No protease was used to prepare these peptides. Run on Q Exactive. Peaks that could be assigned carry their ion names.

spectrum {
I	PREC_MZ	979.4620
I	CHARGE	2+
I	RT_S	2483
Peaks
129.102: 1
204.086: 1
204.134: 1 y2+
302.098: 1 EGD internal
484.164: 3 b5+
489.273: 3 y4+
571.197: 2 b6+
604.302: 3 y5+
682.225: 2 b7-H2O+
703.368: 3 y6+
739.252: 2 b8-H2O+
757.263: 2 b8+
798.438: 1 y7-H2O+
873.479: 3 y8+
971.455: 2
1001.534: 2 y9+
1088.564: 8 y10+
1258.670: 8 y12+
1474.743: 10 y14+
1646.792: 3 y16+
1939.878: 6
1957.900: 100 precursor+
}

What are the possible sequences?
  [Gln->pyro-Glu]-QAEGDSEGLSQGLVDREKG | high, 99%

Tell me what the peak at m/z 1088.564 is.
The m/z 1088.564 peak is y10+, meaning the last 10 residues (SQGLVDREKG), charge 1+.

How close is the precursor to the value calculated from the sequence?
We calculate m/z 979.4585, so the error is +3.6 ppm.

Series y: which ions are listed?
y2, y4, y5, y6, y8, y9, y10, y12, y14 and y16.